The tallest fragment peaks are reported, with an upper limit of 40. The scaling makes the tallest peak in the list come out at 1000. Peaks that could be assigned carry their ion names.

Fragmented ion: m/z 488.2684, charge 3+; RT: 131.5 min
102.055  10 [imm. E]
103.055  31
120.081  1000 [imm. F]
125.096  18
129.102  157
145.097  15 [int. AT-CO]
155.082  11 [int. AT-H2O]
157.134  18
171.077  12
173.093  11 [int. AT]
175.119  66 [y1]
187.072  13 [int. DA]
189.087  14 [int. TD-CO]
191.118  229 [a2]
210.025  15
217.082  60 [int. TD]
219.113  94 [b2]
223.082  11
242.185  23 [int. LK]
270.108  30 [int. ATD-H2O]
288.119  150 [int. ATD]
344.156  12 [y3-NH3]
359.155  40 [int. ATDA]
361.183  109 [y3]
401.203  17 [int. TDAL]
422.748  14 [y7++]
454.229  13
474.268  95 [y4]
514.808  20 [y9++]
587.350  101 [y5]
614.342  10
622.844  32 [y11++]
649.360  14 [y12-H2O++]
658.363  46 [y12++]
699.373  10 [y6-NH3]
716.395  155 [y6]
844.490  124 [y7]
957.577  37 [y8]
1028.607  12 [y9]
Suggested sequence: FATDALKELLGER (prob. 99%)
Mods: none; Chemical formula: C65H107N17O21; Monoisotopic mass: 1461.7827 Da; Mass error: +0.4 ppm; Intensity explained: 90%; Bonds covered: 10 of 12; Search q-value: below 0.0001; Measured neutral mass: 1461.783 Da

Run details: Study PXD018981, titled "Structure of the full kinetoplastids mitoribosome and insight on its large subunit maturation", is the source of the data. The study covers Leishmania tarentolae and Trypanosoma cruzi cruzi. The proteins underwent trypsin digestion. Acquired on Q Exactive with HCD.